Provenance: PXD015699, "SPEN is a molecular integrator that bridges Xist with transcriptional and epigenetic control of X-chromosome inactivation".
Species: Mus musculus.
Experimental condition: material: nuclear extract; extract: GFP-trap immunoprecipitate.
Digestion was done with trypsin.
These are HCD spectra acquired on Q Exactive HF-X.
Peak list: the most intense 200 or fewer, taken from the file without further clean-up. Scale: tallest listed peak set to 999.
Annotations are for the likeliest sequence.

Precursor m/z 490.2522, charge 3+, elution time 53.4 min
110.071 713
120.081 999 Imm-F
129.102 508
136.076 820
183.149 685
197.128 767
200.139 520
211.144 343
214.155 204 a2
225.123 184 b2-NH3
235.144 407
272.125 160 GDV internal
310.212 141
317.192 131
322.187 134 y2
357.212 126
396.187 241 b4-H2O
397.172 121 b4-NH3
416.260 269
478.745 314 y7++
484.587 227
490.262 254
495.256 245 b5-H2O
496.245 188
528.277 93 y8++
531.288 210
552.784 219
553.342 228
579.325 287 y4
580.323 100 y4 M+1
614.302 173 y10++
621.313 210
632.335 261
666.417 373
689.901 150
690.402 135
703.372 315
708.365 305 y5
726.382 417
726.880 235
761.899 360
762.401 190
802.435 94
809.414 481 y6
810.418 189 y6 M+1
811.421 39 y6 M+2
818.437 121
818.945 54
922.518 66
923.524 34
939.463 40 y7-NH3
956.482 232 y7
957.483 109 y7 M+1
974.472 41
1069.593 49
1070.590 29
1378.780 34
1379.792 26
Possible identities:
1) QLGDVFTEEKFR: very strong
Chemical formula: C66H101N17O21
Monoisotopic mass: 1467.7358 Da
Error: -0.7 ppm
Matched intensity: 32%
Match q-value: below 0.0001
Protein: Exonuclease 1 (Exo1, Q9QZ11)
Position in protein: 205-216
Protein's organism: Mus musculus
Residues the ladder does not order: Q1-L2, G3-D4, E9-K10, F11-R12
Likely interfering peptide: KDIPVLVATDVAAR, charge 3, m/z 489.96; its peaks: 317.192 (y3), 357.212 (b3), 416.260 (y4), 531.288 (y5), 632.335 (y6), 666.417 (b6), 703.372 (y7), 802.435 (y8)